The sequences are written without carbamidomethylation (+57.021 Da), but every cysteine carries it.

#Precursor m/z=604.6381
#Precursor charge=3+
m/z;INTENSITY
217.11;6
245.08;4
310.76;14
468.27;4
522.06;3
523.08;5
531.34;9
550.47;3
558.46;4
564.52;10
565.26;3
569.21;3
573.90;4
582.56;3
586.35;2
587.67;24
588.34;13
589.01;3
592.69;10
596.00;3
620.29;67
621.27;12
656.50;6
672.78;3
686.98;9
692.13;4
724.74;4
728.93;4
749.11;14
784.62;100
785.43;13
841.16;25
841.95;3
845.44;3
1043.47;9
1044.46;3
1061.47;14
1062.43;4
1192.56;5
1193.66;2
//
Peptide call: GPSLITYLDTMPSFNR - secure, 99%
Mods: none; Formula: C81H126N20O25S; Monoisotopic mass: 1810.8924 Da; Precursor error: +0.1 ppm; Bond coverage: 5 of 15; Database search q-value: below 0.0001; Precursor neutral mass: 1810.892 Da; Order not fixed by the main ion series: G1-I5, Y7-L8, D9-T10, P12-R16
Ion assignments: 620.29 y5, 310.76 y5^2, 672.78 y11^2, 468.27 b5, 569.21 b6, 845.44 b8, 1061.47 b10, 531.34 b10^2, 1192.56 b11, 1043.47 b10-18, 587.67 b11-18^2, 621.27 y5+i, 1044.46 b10-18+i, 1062.43 b10+i, 1193.66 b11+i

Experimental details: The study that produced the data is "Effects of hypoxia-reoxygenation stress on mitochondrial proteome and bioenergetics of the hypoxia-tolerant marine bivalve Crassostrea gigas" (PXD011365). Material from Magallana gigas was analysed. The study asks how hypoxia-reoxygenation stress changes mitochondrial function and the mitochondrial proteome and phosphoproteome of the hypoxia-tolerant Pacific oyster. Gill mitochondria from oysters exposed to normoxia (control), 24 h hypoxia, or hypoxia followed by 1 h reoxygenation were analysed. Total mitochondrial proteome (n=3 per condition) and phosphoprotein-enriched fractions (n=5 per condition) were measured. Experimental condition: material: gill mitochondria; extract: phosphoprotein-enriched mitochondrial proteins. Digestion was done with trypsin. The fragment scans are low resolution (about ±0.5 m/z).